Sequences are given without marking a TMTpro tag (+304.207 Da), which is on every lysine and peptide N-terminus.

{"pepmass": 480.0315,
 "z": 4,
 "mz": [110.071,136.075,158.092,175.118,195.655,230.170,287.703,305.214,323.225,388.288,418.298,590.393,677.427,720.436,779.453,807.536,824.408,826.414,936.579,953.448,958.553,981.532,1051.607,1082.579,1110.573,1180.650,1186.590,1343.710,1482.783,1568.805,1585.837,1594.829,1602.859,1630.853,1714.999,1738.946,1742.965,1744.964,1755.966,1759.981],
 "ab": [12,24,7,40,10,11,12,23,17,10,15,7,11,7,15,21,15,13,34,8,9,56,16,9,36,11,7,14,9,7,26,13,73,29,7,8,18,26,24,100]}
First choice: IRYEDEISKR (prob. 99%)
Modified residues: only the fixed ones
Molecular formula: C72[13C]14H143N19[15N]4O25
Share of listed intensity explained: 43%
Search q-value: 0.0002
Neutral mass: 1916.097 Da
Order taken from the database: I7-K9
Ion assignments:
ion	m/z
imm Y	136.075
y1-NH3	158.092
y1	175.118
b2²⁺	287.703
tag ion	305.214
b1	418.298
y2-NH3	590.393
y3-NH3	677.427
b3-NH3	720.436
y4	807.536
y5	936.579
b5	981.532
y6	1051.607
a6	1082.579
b6	1110.573
y7	1180.650
y8	1343.710
y9-NH3	1482.783

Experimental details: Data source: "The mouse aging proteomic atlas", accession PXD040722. Biological source: Mus musculus. Sample conditions: strain: C57BL/6J; genotype: wild type; mixed in run: ages 6, 15, 24 and 30 months. Proteolysis: trypsin. Note that the instrument was Orbitrap Fusion Lumos.